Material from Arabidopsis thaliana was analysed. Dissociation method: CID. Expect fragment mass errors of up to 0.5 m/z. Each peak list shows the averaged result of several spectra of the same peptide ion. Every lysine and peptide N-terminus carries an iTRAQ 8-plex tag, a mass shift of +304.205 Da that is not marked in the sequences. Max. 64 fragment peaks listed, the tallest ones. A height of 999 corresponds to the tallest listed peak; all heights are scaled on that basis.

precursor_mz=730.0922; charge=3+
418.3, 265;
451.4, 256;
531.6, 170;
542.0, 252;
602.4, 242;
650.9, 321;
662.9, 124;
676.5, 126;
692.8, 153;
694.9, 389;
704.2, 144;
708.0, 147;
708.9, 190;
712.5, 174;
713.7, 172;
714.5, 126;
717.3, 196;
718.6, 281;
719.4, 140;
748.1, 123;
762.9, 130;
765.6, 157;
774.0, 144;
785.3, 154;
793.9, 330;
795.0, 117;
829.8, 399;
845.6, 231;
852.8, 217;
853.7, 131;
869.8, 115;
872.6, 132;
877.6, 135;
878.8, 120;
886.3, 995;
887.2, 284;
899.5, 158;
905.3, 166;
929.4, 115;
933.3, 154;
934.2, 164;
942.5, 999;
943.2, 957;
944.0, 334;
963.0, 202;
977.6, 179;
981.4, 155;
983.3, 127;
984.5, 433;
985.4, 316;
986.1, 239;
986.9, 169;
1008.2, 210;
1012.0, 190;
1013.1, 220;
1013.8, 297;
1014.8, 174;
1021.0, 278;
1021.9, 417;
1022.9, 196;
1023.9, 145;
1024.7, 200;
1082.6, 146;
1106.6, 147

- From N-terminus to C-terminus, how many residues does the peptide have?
  Residues: 13.

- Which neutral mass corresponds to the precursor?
  From (m/z − 1.00728) × 3 we get 2187.255 Da.

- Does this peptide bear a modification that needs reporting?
  No, nothing to report.

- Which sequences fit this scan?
  #1 LLAYLVETEMNKR - confident

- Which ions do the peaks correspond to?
  886.3 (y12^2), 829.8 (y11^2), 793.9 (y10^2), 418.3 (b1), 542.0 (y6^2), 602.4 (b3), 977.6 (b6), 712.5 (y9^2), 765.6 (b4), 1106.6 (b7), 1082.6 (y6)